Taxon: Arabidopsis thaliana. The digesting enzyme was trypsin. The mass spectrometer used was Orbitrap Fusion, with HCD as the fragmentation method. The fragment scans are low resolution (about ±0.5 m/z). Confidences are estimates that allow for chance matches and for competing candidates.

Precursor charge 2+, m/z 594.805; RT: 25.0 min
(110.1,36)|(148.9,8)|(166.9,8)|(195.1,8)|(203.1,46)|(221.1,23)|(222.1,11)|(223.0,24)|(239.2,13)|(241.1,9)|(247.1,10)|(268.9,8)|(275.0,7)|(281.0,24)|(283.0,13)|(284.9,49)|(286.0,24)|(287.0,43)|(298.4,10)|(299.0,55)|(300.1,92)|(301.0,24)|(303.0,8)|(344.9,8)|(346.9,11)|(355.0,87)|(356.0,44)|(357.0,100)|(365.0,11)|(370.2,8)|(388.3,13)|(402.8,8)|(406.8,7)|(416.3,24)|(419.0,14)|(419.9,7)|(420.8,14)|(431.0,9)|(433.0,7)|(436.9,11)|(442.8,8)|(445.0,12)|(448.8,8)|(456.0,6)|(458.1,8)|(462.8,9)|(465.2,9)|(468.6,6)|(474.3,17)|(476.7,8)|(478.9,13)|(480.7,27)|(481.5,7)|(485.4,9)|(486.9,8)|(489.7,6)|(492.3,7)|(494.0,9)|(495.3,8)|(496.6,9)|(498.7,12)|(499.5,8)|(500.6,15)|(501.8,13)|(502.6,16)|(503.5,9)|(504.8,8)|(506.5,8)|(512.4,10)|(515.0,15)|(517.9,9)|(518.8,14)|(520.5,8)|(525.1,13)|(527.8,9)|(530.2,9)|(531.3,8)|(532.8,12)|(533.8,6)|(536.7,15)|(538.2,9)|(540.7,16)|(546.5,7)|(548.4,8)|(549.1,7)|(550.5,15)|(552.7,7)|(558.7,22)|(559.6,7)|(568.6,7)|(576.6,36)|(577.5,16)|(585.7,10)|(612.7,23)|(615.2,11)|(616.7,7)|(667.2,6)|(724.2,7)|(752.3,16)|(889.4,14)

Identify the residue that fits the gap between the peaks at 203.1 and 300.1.
Here the gap is 97.0, a match for proline (P) with its residue mass of 97.1.

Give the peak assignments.
imm. H 110.1 | y(2) 203.1 | y(3) 300.1 | b(3) 365.0 | precursor-H2O²⁺ 585.7 | b(5) 615.2 | b(6) 752.3 | b(7) 889.4

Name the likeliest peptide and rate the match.
INHHLHHPPS
Probability: 98%

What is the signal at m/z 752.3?
At m/z 752.3 the ion is b(6), which denotes the first 6 residues (INHHLH), charge 1+.

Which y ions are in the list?
y2 and y3.

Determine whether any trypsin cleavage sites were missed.
No missed cleavages.

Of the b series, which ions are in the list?
b3, b5, b6 and b7.